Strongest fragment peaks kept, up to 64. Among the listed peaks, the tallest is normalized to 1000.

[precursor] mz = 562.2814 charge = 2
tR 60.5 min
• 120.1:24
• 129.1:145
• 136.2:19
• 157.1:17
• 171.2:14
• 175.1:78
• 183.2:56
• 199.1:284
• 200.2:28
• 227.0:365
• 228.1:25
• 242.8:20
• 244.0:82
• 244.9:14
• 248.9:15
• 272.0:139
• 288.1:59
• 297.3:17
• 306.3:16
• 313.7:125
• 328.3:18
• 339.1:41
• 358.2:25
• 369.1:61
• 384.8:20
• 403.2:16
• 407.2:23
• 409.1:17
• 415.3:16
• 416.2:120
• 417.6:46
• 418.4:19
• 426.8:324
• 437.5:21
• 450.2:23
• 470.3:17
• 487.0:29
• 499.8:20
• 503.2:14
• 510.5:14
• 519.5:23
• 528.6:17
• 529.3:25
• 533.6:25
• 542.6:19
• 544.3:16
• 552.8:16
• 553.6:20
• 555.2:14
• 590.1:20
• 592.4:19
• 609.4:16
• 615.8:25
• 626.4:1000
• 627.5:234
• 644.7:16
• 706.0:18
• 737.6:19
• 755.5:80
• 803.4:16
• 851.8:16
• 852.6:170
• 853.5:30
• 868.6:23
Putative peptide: (pyro)-QC(cam)PEPIQLR [secure, 99%]
Modified residues: cyclisation to pyroglutamate on the N-terminus and carbamidomethylation on C2
Explained intensity: 59%
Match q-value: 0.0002
Neutral mass: 1122.548 Da
Fragment ions: 175.1: y1, 244.0: a2, 272.0: b2, 288.1: y2, 313.7: y5^2+, 369.1: b3, 416.2: y3, 426.8: y7^2+, 529.3: y4, 626.4: y5, 627.5: y5 isotope, 755.5: y6, 852.6: y7, 853.5: y7 isotope

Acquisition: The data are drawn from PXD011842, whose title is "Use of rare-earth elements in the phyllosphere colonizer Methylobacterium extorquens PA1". The sample comes from Methylorubrum extorquens PA1. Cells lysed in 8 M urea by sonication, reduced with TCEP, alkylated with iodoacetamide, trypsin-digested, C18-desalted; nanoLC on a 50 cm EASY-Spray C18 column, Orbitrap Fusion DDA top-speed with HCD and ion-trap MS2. Experimental condition: strain: PA1; material: bacterial cells; setting: in planta (Arabidopsis thaliana phyllosphere). Peptides were generated by digestion with trypsin. Mass spectrometer: Orbitrap Fusion. Fragmentation method: HCD. Fragment masses are of low resolution, good to about 0.5 m/z.